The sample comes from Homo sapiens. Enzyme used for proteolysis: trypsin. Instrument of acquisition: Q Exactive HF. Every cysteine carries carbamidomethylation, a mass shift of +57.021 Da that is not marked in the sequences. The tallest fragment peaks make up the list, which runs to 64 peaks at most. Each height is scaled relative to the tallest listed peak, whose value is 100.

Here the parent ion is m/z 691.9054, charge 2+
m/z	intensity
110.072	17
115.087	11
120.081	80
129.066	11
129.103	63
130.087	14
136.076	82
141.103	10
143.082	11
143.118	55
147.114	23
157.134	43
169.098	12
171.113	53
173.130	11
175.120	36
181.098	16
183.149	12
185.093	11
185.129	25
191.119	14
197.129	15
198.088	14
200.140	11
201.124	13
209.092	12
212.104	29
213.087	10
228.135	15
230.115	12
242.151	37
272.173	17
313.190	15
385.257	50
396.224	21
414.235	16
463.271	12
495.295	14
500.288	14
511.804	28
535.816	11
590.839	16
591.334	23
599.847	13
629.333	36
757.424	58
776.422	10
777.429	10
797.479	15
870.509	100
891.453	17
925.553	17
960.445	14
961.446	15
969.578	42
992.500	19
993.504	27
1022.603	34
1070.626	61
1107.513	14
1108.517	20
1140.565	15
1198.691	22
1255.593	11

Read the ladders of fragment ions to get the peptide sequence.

With m/z 691.9054 and charge 2+, the precursor has a neutral mass of 1381.796 Da.

y ions, from the C-terminus, starting at water plus a proton (19.018):
y1 175.120: +156.102 = R
y2 272.173: +97.053 = P
y3 385.257: +113.084 = L/I
y4 500.288: +115.031 = D
y5 629.333: +129.045 = E
y6 757.424: +128.091 = K
y7 870.509: +113.085 = L/I
y8 969.578: +99.069 = V
y9 1070.626: +101.048 = T
y10 1198.691: +128.065 = Q
Delta (MH+ - last y): 184.11 = a gap (could be A + L/I, in either order)

b series | from N-terminus | start H+ (1.007):
b2 185.129: +184.122 = a gap (could be A + L/I, in either order)
b3 313.190: +128.061 = Q
b4 414.235: +101.045 = T

So far the sequence reads (184.122 Da)QTVLKEDLPR, with masses in place of the unread parts. Each L may be isoleucine.

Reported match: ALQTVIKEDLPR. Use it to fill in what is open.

184.122 = AL (calculated 184.121)
The whole peptide comes to 1381.793 Da, against 1381.796 measured.

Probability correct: 99%
Marked peaks: y_1 (175.120) | y_2 (272.173) | y_3 (385.257) | y_4 (500.288) | y_5 (629.333) | y_6 (757.424) | y_7 (870.509) | y_8 (969.578) | y_9 (1070.626) | y_9^2 (535.816) | y_10 (1198.691) | y_10^2 (599.847) | b_2 (185.129) | b_3 (313.190) | b_4 (414.235) | y_10-H2O^2 (590.839) | y_10-NH3^2 (591.334) | b_4-H2O (396.224) | b_5-H2O (495.295) | a_2 (157.134)